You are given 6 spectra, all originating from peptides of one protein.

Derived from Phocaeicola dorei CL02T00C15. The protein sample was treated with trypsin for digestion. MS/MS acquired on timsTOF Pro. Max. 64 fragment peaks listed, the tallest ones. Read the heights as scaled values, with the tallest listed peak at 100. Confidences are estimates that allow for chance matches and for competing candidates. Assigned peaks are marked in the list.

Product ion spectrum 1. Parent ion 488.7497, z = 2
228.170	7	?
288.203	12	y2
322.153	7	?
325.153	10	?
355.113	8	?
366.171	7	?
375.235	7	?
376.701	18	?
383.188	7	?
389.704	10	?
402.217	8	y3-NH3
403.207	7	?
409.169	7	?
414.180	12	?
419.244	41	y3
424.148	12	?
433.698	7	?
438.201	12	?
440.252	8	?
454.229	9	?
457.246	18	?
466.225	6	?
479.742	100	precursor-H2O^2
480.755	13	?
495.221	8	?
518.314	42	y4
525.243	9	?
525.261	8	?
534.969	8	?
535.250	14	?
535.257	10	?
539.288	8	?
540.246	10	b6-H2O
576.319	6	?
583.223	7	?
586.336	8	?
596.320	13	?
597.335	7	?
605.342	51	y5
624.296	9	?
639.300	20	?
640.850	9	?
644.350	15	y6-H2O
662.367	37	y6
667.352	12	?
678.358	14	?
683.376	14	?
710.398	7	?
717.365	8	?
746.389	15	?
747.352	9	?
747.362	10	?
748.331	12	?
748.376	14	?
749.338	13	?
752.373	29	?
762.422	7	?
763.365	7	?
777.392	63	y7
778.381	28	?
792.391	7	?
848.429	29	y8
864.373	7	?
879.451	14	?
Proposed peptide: QADGSVMLR
Estimated confidence: high

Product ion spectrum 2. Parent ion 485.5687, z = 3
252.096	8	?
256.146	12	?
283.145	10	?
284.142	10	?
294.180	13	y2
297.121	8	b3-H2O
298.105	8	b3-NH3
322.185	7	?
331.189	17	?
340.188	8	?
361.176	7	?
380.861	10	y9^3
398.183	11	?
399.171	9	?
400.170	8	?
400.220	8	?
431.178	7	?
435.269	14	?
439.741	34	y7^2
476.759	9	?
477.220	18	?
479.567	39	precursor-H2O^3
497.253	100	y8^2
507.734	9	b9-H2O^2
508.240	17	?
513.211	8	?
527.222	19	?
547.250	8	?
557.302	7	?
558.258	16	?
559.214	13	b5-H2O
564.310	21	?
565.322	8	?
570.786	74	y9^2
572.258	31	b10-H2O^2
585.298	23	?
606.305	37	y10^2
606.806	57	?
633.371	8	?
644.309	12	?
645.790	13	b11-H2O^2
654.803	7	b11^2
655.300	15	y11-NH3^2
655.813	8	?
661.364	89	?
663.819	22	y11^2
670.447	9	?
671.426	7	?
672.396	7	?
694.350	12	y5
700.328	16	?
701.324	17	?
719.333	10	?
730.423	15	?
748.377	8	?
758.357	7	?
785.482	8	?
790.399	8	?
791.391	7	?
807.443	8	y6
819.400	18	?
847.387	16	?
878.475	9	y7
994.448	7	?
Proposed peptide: QDAFDAIRDEFK
Estimated confidence: high

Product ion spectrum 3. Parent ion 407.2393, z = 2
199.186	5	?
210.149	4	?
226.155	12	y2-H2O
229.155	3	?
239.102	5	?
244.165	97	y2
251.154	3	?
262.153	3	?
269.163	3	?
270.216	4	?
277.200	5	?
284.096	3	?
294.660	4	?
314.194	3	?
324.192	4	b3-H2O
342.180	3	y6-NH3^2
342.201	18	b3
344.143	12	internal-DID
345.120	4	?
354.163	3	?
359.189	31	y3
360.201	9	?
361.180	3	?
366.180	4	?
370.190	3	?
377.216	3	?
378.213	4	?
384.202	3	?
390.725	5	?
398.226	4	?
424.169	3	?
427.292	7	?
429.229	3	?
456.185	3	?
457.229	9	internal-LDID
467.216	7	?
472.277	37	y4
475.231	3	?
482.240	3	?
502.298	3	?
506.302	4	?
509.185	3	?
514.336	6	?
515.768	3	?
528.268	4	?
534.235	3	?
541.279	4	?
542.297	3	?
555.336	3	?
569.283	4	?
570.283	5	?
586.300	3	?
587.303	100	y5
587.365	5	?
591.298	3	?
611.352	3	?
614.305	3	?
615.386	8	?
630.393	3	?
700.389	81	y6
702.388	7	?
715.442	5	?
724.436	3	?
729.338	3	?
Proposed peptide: LLDIDPK
Estimated confidence: high

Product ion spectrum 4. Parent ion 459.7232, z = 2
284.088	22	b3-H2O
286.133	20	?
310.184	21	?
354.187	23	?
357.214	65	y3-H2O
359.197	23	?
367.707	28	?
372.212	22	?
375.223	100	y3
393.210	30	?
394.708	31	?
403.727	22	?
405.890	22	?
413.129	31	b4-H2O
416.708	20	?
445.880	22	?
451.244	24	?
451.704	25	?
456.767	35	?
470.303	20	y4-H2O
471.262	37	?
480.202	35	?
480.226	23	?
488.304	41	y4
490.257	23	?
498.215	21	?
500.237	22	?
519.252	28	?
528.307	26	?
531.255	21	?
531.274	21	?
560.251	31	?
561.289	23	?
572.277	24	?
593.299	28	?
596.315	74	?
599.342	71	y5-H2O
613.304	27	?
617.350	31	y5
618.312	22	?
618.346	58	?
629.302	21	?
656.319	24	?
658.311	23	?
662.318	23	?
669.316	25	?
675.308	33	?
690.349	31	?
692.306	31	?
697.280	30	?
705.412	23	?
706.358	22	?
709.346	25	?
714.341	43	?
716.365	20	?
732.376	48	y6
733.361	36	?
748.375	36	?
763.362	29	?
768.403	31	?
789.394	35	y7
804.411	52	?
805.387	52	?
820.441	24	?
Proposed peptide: EGDEIEVK
Estimated confidence: high

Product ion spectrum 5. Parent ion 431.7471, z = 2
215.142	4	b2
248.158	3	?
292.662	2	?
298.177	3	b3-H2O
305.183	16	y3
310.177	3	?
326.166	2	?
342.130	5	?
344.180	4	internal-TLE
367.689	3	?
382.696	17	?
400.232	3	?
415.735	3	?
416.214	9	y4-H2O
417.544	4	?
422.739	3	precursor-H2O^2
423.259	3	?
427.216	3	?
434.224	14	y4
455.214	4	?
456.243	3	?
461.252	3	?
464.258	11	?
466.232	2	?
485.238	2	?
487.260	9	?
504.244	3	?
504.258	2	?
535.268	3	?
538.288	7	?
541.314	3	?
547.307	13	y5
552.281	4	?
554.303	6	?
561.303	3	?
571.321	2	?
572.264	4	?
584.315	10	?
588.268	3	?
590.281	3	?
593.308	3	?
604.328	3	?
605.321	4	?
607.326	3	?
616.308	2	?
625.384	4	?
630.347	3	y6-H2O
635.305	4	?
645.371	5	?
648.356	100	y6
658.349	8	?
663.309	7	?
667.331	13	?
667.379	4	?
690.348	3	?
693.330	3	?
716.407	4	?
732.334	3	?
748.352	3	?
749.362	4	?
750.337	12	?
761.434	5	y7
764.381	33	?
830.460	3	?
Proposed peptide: TITLETGK
Estimated confidence: high

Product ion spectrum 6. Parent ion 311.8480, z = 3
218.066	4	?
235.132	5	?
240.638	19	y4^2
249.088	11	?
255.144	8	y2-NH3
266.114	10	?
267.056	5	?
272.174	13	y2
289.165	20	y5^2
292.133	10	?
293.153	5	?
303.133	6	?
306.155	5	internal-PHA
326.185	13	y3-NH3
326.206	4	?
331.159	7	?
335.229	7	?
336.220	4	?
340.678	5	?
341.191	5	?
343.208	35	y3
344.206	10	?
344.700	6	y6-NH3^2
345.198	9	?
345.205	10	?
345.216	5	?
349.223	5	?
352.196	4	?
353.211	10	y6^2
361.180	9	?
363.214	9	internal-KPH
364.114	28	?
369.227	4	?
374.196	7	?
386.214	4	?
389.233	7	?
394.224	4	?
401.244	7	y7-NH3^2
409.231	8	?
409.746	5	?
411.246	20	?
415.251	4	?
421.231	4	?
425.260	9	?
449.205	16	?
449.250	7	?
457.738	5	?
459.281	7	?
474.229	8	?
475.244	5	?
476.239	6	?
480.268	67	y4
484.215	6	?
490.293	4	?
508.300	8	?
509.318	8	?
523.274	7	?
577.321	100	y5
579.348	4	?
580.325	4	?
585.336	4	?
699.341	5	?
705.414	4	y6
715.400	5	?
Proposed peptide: DLKPHAPR
Estimated confidence: high

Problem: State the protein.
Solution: Polyribonucleotide nucleotidyltransferase (pnp, A0AA37KL73).

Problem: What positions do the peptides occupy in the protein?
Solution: TITLETGK (33-40), QADGSVMLR (44-52), QDAFDAIRDEFK (288-299), DLKPHAPR (568-575), EGDEIEVK (693-700), LLDIDPK (701-707).

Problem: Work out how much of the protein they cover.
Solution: The coverage comes to 52 of 728 residues, or 7%.